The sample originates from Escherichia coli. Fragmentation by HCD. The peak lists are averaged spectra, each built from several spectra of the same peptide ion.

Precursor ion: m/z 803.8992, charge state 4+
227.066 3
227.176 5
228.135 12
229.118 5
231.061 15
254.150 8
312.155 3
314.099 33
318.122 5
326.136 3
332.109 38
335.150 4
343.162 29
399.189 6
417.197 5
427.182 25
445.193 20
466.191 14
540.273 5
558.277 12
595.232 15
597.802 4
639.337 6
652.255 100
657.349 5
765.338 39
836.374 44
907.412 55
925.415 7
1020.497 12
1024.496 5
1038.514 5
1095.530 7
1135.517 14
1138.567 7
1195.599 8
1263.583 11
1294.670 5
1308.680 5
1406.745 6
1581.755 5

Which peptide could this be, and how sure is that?
DDTILVSIMHVNNEIGVVQDIAAIGEMC(cam)R - 0.99

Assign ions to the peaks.
652.255: y5+, 907.412: y8+, 836.374: y7+, 765.338: y6+, 332.109: b3+, 314.099: b3-H2O+, 343.162: internal VQD, 427.182: b4-H2O+, 445.193: b4+, 595.232: y4+, 231.061: b2+, 466.191: y3+, 1135.517: y10+, 558.277: b5+, 228.135: internal VQ, 1020.497: y9+, 1263.583: y11+, 639.337: b6-H2O+, 657.349: b6+, 1581.755: b14+, 318.122: y2-NH3+, 229.118: internal DI, 227.176: internal IL, 417.197: a4+, 335.150: y2+

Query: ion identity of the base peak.
Peak at m/z 652.255, assigned y5+: the last 5 residues (GEMCR), charge 1+.

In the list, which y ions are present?
y2, y3, y4, y5, y6, y7, y8, y9, y10 and y11.